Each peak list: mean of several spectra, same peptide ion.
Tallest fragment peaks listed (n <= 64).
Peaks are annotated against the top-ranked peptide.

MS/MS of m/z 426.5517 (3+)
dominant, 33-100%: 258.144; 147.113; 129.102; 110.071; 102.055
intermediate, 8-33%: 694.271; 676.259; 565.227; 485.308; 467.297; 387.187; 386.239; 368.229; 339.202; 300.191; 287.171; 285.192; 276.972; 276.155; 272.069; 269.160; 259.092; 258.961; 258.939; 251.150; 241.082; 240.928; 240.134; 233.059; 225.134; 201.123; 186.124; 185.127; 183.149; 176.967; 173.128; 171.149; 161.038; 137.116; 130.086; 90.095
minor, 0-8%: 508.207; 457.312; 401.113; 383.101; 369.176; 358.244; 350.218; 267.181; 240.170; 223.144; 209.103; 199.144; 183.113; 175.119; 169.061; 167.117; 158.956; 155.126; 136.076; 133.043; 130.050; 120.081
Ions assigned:
y1	147.113
y2	276.155
y4	508.207
y5	565.227
y6	694.271
b2	186.124
b3	287.171
b4	386.239
b5	485.308
y1-H2O	129.102
y1-NH3	130.086
y2-H2O	258.144
y3-H2O	387.187
y6-H2O	676.259
b3-H2O	269.160
b4-H2O	368.229
b5-H2O	467.297
a4	358.244
a5	457.312
TVV internal	300.191
imm E	102.055
Hits:
1) GKTVVVEGCEEK (almost certain, 99%)
Modifications: none
Calculated mass: 1276.6333 Da
Intensity explained: 54%
Source protein: Putative selenoprotein YdfZ (ydfZ, P64463)
Protein positions: 44-55
Stretches of unproven order: G1-K2, C9-E10

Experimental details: Source organism: Escherichia coli. The data were collected using HCD fragmentation.